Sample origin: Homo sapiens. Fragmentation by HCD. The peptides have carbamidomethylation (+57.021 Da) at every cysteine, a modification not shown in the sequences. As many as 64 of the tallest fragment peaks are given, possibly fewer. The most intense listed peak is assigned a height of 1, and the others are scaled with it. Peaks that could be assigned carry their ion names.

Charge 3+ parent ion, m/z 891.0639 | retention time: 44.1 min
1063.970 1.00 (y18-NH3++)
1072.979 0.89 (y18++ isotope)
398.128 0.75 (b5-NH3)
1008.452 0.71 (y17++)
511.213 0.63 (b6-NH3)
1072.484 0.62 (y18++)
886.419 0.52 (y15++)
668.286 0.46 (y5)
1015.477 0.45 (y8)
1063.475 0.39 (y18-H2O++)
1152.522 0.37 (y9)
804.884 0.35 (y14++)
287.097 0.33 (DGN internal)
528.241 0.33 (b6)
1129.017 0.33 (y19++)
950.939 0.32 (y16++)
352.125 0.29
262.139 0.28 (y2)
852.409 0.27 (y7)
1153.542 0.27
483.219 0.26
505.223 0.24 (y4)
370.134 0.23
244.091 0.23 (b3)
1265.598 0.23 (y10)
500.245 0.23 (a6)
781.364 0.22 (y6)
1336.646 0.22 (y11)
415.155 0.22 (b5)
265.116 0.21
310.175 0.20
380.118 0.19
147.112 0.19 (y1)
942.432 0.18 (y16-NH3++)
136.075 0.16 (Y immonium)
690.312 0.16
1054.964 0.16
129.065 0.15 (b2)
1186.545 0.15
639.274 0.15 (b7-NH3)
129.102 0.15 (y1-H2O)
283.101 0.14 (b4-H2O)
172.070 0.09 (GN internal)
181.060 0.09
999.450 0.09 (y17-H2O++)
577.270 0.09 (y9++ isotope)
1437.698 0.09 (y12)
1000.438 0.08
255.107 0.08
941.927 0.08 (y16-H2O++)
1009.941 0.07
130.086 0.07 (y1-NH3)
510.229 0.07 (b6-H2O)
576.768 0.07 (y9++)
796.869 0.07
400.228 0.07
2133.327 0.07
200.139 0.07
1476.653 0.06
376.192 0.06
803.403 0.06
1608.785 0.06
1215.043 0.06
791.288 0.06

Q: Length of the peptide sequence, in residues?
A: 24 residues long.

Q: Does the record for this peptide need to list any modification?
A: The answer is no.

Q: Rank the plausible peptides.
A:
1) GADGNIQDEYGNTALHYAIYNEDK, very high